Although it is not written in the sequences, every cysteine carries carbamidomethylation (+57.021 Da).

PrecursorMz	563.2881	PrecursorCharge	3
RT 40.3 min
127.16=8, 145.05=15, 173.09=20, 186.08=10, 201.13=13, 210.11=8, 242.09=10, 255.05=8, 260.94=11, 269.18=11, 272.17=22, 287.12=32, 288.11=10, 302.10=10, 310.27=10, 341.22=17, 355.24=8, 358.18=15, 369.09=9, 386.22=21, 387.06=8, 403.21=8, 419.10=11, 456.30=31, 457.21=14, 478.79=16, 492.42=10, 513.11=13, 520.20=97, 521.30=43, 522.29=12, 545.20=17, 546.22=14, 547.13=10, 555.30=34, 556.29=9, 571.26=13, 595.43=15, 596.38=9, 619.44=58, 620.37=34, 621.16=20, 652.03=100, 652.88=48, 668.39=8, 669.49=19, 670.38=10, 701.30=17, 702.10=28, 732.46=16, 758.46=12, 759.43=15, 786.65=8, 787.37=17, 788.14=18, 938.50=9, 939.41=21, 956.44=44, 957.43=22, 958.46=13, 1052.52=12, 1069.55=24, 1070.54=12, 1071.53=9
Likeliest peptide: N(+0.98)GNVLREGDLVTM(+15.99)PR
Match confidence: 0.95
Mods: deamidation on N1 and oxidation on M13 | Elemental formula: C69H118N22O25S | Calculated monoisotopic mass: 1686.8359 Da | Precursor mass error: +3.9 ppm | Matched intensity: 51% | Backbone bonds with an ion: 9 of 14 | Measured neutral mass: 1686.842 Da
Annotation: 272.17 -> y2, 419.10 -> y3, 210.11 -> y3^2, 520.20 -> y4, 619.44 -> y5, 310.27 -> y5^2, 732.46 -> y6, 595.43 -> y10^2, 652.03 -> y11^2, 701.30 -> y12^2, 758.46 -> y13^2, 173.09 -> b2, 287.12 -> b3, 386.22 -> b4, 956.44 -> b9, 478.79 -> b9^2, 1069.55 -> b10, 938.50 -> b9-H2O, 145.05 -> a2, 358.18 -> a4, 521.30 -> y4 isotope, 957.43 -> b9 isotope, 1070.54 -> b10 isotope

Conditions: Taxon: Sus scrofa domesticus. The sample: strain: Duroc; material: seminal plasma extracellular vesicles; method: nano-LC C18, Orbitrap Fusion Lumos, positive mode, data-dependent acquisition. Digestion was done with trypsin. The data were collected using HCD fragmentation. Expect fragment mass errors of up to 0.5 m/z.